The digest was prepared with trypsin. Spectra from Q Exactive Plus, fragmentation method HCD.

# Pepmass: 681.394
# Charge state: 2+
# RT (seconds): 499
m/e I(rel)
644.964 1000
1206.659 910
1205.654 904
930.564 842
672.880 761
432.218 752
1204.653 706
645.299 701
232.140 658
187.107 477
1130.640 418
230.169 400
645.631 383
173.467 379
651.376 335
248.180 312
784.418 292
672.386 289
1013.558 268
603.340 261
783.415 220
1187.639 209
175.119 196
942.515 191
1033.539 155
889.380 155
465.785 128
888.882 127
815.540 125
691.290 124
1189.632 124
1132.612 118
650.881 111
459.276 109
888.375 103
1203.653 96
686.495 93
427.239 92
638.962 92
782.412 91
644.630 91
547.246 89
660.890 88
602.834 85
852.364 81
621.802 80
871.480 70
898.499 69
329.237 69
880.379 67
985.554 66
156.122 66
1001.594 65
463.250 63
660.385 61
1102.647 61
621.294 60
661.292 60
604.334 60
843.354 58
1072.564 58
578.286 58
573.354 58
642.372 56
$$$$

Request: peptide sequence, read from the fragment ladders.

In neutral form, the 2+ precursor at m/z 681.394 has a mass of 1360.773 Da.

y series, C-terminal residue first, counted from water plus a proton (19.018):
y1 175.119: +156.101 = R
y2 232.140: +57.021 = G
y4 432.218: +200.078 = a gap consistent with A + E
y5 547.246: +115.028 = D
y7 1033.539: +486.293 = a gap consistent with E + K(+229.16)
Whole peptide (MH+) minus the last y ion: 328.24 = V with the terminal +229.16

Stepping through the b ions from the N-terminus, beginning from a proton (1.007):
b1 329.237: +328.230 = V with the terminal +229.16
b2 686.495: +357.258 = K(+229.16)
b3 815.540: +129.045 = E
b4 930.564: +115.024 = D
b5 1001.594: +71.030 = A
b6 1130.640: +129.046 = E
Step from the last b ion to MH+ less water: 213.13 = a gap consistent with G + R, or N + V

The matched peptide is [+229.1629]-VK[+229.1629]EDAEGR, calculated mass 1360.772 Da.

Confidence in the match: near certain
Explained peaks: y1 = 175.119, y2 = 232.140, y4 = 432.218, y5 = 547.246, y7 = 1033.539, b1 = 329.237, b2 = 686.495, b3 = 815.540, b4 = 930.564, b4²⁺ = 465.785, b5 = 1001.594, b6 = 1130.640, a6 = 1102.647, p-H2O²⁺ = 672.386, p-NH3²⁺ = 672.880, intact tag = 230.169